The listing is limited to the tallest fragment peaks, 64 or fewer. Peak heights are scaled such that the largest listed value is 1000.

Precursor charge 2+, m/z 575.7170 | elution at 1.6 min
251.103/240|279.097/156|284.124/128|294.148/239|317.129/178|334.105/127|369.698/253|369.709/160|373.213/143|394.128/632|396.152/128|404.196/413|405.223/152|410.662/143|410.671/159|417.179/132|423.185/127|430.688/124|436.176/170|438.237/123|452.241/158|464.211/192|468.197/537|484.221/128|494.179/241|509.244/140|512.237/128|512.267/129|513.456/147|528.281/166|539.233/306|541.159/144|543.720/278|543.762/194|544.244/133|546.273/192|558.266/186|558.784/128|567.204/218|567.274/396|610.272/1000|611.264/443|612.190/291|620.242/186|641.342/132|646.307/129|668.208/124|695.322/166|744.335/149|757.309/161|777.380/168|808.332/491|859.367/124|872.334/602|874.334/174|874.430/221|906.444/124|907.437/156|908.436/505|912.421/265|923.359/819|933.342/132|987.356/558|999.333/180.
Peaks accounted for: 251.103: a2 | 279.097: b2 | 294.148: y2 | 317.129: internal AAC(pam) | 334.105: internal DM(ox)A | 394.128: b3 | 404.196: y3-CH4SO | 468.197: y3 | 494.179: y8^2 | 539.233: y4 | 541.159: b4 | 543.720: parent-CH4SO^2 | 546.273: y5-CH4SO | 567.204: parent-NH3^2 | 610.272: y5 | 612.190: b5 | 757.309: y6 | 808.332: y7-CH4SO | 872.334: y7 | 923.359: y8-CH4SO | 987.356: y8
Proposed sequence: YDDM(ox)AAC(pam)M(ox)K 99%
Modifications: oxidation on M4, propionamide on C7 and oxidation on M8; Formula: C45H71N11O18S3; Error: +4.7 ppm; Backbone bonds with an ion: 7 of 8; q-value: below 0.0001; Source protein: 14-3-3 protein zeta/delta (YWHAZ, P63104); Observed mass: 1149.419 Da; Residues whose order the peaks leave open: M8-K9

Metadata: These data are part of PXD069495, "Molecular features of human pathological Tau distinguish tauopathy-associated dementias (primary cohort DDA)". Source organism: Homo sapiens. Sample conditions: material: cerebral cortex; clinical group: Alzheimer disease; extract: sarkosyl-insoluble fraction. Digest: trypsin. The mass spectrometer used for acquisition was timsTOF Pro.